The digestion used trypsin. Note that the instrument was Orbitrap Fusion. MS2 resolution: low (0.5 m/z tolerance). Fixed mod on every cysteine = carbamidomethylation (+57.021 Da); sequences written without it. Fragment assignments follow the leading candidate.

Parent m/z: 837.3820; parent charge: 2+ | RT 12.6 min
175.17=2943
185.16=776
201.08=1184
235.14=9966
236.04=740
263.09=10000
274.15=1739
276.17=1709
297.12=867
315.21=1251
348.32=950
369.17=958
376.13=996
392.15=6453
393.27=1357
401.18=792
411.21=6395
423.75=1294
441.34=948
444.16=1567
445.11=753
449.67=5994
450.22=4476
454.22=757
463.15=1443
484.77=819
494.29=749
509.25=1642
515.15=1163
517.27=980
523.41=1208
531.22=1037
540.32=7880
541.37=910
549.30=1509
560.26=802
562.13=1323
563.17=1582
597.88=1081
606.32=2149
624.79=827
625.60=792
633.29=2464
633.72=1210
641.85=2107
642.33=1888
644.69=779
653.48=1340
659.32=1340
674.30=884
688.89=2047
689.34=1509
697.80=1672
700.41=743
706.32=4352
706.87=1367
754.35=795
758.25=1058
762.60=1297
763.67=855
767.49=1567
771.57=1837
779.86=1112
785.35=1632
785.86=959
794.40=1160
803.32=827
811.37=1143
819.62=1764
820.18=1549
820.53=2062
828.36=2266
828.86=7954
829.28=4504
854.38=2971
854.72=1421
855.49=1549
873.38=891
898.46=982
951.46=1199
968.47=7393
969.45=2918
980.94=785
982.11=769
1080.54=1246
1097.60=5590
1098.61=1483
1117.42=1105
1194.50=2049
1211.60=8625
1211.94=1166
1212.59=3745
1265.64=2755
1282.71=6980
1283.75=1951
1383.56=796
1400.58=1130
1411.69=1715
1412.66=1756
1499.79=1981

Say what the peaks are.
175.17 -> y1+ +R | 274.15 -> y2+ +V | 411.21 -> y3+ +H | 540.32 -> y4+ +E | 653.48 -> y5+ +I | 767.49 -> y6+ +N | 854.38 -> y7+ +S | 968.47 -> y8+ +N | 484.77 -> y8++ | 1097.60 -> y9+ +E | 1211.60 -> y10+ +N | 606.32 -> y10++ | 1282.71 -> y11+ +A | 641.85 -> y11++ | 1411.69 -> y12+ +E | 779.86 -> y13++ +F | 263.09 -> b2+ +DF | 392.15 -> b3+ +E | 463.15 -> b4+ +A | 706.32 -> b6+ +NE | 1400.58 -> b12+ | 1499.79 -> b13+ +V | 951.46 -> y8-NH3+ | 1080.54 -> y9-NH3+ | 1265.64 -> y11-NH3+ | 560.26 -> b5-NH3+ | 689.34 -> b6-NH3+ | 803.32 -> b7-NH3+ | 1117.42 -> b10-NH3+ | 1383.56 -> b12-NH3+ | 235.14 -> a2+ | 549.30 -> a5+ or y9++ | 828.86 -> parent-H2O++ | 829.28 -> parent-NH3++ | 541.37 -> y4+ isotope | 969.45 -> y8+ isotope | 1098.61 -> y9+ isotope | 1283.75 -> y11+ isotope | 1412.66 -> y12+ isotope

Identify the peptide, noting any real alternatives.
- DFEANENSNIEHVR, 99%

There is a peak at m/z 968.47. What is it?
m/z 968.47 is y8+: the last 8 residues (NSNIEHVR), charge 1+.

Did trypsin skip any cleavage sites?
Missed sites: 0.

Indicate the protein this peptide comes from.
Histidine--tRNA ligase (Nmar_0236, A9A304), residues 9 to 22.

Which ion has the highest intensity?
The ion at m/z 263.09 is b2+, corresponding to the first 2 residues (DF), charge 1+.